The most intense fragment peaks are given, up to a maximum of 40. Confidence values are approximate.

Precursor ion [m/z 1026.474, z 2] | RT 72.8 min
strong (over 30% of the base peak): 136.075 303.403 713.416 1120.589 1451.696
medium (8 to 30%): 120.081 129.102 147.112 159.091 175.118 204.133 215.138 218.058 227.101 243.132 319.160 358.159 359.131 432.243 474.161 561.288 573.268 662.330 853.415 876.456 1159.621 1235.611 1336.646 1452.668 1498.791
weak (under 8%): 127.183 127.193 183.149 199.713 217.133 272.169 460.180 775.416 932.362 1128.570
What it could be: {"LEDGWDTDPFTLTEIDGK": 0.99}
Molecular formula: C91H134N20O34
Monoisotopic mass: 2050.9371 Da
Share of listed intensity explained: 63%
Bond coverage: 14 of 17
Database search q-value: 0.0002
Neutral mass: 2050.933 Da
Assigned peaks: 147.112 y1 | 204.133 y2 | 319.160 y3 | 432.243 y4 | 561.288 y5 | 662.330 y6 | 775.416 y7 | 876.456 y8 | 1120.589 y10 | 1235.611 y11 | 1336.646 y12 | 1451.696 y13 | 243.132 b2 | 358.159 b3 | 932.362 b8 | 129.102 y1-H2O | 215.138 a2 | 359.131 int DGW | 460.180 int GWDT | 474.161 int DGWD | 120.081 Imm-F | 159.091 Imm-W

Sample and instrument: enzyme=trypsin. Tandem mass spectra were obtained by HCD.